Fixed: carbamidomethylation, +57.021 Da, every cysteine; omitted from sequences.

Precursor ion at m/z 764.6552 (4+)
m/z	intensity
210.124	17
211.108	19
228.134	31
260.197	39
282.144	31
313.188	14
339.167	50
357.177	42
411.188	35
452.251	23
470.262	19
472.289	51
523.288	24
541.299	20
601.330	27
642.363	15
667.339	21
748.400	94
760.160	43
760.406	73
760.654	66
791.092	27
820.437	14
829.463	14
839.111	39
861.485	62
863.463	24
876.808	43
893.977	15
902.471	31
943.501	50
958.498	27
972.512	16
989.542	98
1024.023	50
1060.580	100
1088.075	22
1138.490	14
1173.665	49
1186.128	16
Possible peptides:
#1 QVAELGSPVKMEEEIRQQSDEVLTVIK (probable, 90%)
PTMs: none
Molecular formula: C131H223N35O46S
Monoisotopic mass: 3054.5907 Da
Precursor mass error: +0.3 ppm
Intensity explained: 51%
Protein: Spondin-1 (SPON1, Q9HCB6)
Location: 258-284
Taxon: Homo sapiens
Measured neutral mass: 3054.592 Da
Order taken from the database: Q1-V2, A3-E4, G6-S7, P8-V9, E14-V25, I26-K27
Ions assigned:
210.124	17	b2-H2O
211.108	19	b2-NH3
228.134	31	b2
260.197	39	y2
282.144	31	b3-NH3
313.188	14	unknown
339.167	50	unknown
357.177	42	unknown
411.188	35	b4-NH3
452.251	23	unknown
470.262	19	unknown
472.289	51	unknown
523.288	24	b5-H2O
541.299	20	b5
601.330	27	unknown
642.363	15	unknown
667.339	21	b7-H2O
748.400	94	unknown
760.160	43	precursor-H2O⁴⁺
760.406	73	precursor-NH3⁴⁺
760.654	66	precursor-NH3⁴⁺ isotope
791.092	27	y20³⁺
820.437	14	unknown
829.463	14	y14²⁺
839.111	39	y22³⁺
861.485	62	unknown
863.463	24	b9-H2O
876.808	43	y23³⁺
893.977	15	y15²⁺
902.471	31	unknown
943.501	50	y25³⁺
958.498	27	y16²⁺
972.512	16	unknown
989.542	98	unknown
1024.023	50	y17²⁺
1060.580	100	unknown
1088.075	22	y18²⁺
1138.490	14	unknown
1173.665	49	unknown
1186.128	16	y20²⁺

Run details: organism=Homo sapiens. Conditions of this sample: material: high-grade serous ovarian tumour tissue; clinical group: high-grade serous ovarian cancer. The peptides come from proteins digested with trypsin. Peptides were fragmented with HCD.